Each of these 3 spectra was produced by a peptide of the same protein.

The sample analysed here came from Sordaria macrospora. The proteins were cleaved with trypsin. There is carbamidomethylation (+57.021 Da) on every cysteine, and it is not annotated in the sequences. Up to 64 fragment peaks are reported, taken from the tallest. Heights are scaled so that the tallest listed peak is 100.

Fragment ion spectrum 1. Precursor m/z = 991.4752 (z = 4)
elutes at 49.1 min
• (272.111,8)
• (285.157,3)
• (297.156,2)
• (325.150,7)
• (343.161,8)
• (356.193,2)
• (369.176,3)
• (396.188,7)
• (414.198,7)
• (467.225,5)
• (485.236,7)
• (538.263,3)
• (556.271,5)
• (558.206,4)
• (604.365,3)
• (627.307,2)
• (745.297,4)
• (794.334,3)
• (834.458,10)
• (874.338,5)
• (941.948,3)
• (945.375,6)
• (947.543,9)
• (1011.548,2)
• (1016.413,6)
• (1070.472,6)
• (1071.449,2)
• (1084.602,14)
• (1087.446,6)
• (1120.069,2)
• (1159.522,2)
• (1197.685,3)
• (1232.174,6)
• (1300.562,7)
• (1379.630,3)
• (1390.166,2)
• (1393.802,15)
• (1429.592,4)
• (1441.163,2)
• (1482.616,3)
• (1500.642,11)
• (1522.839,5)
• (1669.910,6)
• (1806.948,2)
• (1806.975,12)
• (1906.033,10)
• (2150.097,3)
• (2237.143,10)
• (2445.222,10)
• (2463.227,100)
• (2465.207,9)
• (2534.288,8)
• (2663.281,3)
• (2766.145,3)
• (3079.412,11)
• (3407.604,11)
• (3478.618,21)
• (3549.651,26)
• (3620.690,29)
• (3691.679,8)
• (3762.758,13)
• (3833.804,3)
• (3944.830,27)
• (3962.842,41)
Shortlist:
1. EAAAAAAAEKGEDDEAPESEDVHFEPVIHLTEKVETK (99%)
Identified fragments:
- 285.157: AAAA internal
- 325.150: b4-H2O
- 343.161: b4
- 396.188: b5-H2O
- 414.198: b5
- 467.225: b6-H2O
- 485.236: b6
- 538.263: b7-H2O
- 556.271: b7
- 558.206: PESED internal
- 604.365: y5
- 627.307: b8
- 834.458: y7
- 947.543: y8
- 1084.602: y9
- 1197.685: y10
- 1300.562: b14
- 1393.802: y12
- 1429.592: b15
- 1482.616: b16-H2O
- 1500.642: b16
- 1522.839: y13
- 1669.910: y14
- 1806.975: y15
- 1906.033: y16
- 2150.097: y18
- 2237.143: y19
- 2445.222: y21-H2O
- 2463.227: y21
- 2534.288: y22
- 2663.281: y23
- 3079.412: y27
- 3407.604: y30
- 3478.618: y31
- 3549.651: y32
- 3620.690: y33
- 3762.758: y35
- 3833.804: y36
- 3962.842: precursor

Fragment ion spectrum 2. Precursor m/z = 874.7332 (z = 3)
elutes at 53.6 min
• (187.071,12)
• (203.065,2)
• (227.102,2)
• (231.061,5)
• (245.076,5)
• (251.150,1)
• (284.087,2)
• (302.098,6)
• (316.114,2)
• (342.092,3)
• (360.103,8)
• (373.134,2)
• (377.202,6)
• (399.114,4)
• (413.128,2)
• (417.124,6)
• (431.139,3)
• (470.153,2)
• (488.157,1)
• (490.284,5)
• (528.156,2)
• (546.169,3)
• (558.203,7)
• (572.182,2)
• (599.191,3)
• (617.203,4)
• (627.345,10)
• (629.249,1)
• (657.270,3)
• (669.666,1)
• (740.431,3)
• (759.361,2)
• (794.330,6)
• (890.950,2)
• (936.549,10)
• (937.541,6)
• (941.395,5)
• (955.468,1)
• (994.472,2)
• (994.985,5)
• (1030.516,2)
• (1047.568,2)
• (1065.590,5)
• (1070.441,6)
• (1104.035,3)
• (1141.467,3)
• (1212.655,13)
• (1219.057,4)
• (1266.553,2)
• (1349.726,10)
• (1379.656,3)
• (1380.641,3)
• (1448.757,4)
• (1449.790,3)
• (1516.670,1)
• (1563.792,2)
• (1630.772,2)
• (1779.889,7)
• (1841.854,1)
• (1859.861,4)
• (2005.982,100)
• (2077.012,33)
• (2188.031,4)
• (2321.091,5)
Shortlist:
1. GEDDEAPESEDVHFEPVIHLTEK (99%)
Identified fragments:
- 187.071: b2
- 203.065: DD-CO internal
- 227.102: PE internal
- 231.061: DD internal
- 245.076: ED internal
- 251.150: IH internal
- 284.087: b3-H2O
- 302.098: b3
- 316.114: DEA internal
- 342.092: EDD-H2O internal
- 360.103: EDD internal
- 377.202: y3
- 399.114: b4-H2O
- 417.124: b4
- 431.139: DDEA internal
- 490.284: y4
- 528.156: b5-H2O
- 546.169: b5
- 558.203: PESED internal
- 599.191: b6-H2O
- 617.203: b6
- 627.345: y5
- 657.270: PESEDV internal
- 740.431: y6
- 936.549: y8
- 994.985: y17-NH3++
- 1065.590: y9
- 1212.655: y10
- 1349.726: y11
- 1779.889: y15
- 2005.982: y17
- 2077.012: y18
- 2188.031: y19-H2O
- 2321.091: y20

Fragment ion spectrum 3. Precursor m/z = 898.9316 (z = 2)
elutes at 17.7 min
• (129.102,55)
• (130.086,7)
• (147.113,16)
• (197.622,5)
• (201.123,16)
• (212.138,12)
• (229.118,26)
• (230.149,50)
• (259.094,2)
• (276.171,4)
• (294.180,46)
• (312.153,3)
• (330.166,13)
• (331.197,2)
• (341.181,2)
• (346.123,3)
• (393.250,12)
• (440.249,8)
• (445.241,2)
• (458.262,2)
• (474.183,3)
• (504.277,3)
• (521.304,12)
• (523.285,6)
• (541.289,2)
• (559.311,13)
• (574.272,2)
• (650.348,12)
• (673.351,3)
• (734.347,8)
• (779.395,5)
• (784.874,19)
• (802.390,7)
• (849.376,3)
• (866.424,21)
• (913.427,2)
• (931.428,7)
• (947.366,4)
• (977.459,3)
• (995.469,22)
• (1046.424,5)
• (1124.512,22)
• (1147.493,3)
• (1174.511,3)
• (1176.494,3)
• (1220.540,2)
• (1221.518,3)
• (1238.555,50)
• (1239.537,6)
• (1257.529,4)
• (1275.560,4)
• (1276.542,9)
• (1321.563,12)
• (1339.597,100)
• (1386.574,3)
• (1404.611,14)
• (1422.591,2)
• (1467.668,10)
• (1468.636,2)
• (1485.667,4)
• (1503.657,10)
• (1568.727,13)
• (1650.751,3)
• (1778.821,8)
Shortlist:
1. VETKTNEESEEQVFK (99%)
Identified fragments:
- 129.102: y1-H2O
- 130.086: y1-NH3
- 147.113: y1
- 201.123: a2
- 212.138: TK-H2O internal
- 229.118: b2
- 230.149: TK internal
- 259.094: EE internal
- 276.171: y2-H2O
- 294.180: y2
- 312.153: b3-H2O
- 330.166: b3
- 331.197: TKT internal
- 346.123: EES internal
- 393.250: y3
- 440.249: b4-H2O
- 445.241: TKTN internal
- 458.262: b4
- 474.183: TNEE internal
- 504.277: y4-NH3
- 521.304: y4
- 541.289: b5-H2O
- 559.311: b5
- 650.348: y5
- 673.351: b6
- 734.347: y12++
- 779.395: y6
- 784.874: y13++
- 802.390: b7
- 866.424: y7
- 913.427: b8-H2O
- 931.428: b8
- 977.459: y8-H2O
- 995.469: y8
- 1124.512: y9
- 1147.493: b10
- 1220.540: y10-H2O
- 1221.518: y10-NH3
- 1238.555: y10
- 1276.542: b11
- 1339.597: y11
- 1404.611: b12
- 1467.668: y12
- 1485.667: b13-H2O
- 1503.657: b13
- 1568.727: y13
- 1650.751: b14

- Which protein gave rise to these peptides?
  RanBD1 domain-containing protein (SMACR_01879, A0A8S8ZYP0).

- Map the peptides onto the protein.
  EAAAAAAAEKGEDDEAPESEDVHFEPVIHLTEKVETK (67-103), GEDDEAPESEDVHFEPVIHLTEK (77-99), VETKTNEESEEQVFK (100-114).

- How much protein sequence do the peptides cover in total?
  Residues covered: 48; residues in the protein: 250; coverage: 19%.